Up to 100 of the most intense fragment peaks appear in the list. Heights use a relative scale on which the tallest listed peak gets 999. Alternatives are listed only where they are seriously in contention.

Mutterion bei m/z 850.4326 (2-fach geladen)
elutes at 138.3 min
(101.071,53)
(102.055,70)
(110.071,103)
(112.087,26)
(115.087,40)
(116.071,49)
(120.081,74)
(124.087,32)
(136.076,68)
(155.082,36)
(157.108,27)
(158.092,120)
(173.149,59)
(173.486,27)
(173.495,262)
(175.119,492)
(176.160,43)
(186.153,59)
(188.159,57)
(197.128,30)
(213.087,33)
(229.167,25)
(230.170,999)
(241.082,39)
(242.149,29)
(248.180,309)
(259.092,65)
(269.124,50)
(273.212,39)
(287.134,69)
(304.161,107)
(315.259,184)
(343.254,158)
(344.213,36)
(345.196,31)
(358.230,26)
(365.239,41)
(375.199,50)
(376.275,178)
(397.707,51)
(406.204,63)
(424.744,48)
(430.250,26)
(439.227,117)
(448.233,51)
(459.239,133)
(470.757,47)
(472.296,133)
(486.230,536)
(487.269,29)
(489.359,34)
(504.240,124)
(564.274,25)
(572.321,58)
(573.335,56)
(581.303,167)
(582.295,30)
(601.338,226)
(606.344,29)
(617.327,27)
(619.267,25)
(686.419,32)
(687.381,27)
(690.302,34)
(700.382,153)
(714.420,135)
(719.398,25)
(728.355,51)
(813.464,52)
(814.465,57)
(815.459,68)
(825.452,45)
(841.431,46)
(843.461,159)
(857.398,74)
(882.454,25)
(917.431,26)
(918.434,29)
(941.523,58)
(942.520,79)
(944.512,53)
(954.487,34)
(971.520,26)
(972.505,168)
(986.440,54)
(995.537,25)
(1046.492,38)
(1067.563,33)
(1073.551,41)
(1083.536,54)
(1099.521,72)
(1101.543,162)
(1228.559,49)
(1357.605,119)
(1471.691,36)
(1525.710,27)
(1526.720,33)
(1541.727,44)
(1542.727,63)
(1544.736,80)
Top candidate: [TMT6plex]-IEELEEE[Dehydrated]IEAER
Conf.: 75%
Also possible: [TMT6plex]-IEELEEEIE[Dehydrated]AER - 5%; [TMT6plex]-IEELEEELE[Dehydrated]AER - 5%
Measured neutral mass: 1698.851 Da
What each peak is for the first candidate:
175.12 y1
304.16 y2
375.20 y3
504.24 y4
617.33 y5
728.36 y6
857.40 y7
986.44 y8
1099.52 y9
1228.56 y10
1357.61 y11
343.25 b1
472.30 b2
601.34 b3
714.42 b4
843.46 b5
972.51 b6
1083.54 b7
157.11 y1-18
158.09 y1-17
287.13 y2-17
486.23 y4-18
825.45 b5-18
954.49 b6-18
315.26 a1
944.51 a6
841.43 parent-18^2
102.06 imm(E)
112.09 imm(R-17)
230.17 intact tag

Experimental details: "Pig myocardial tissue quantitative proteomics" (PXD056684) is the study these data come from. Material from Sus scrofa domesticus was analysed. Sample conditions: strain: Large White; material: myocardial tissue. The proteins were cleaved with trypsin. Instrument: Orbitrap Fusion, HCD.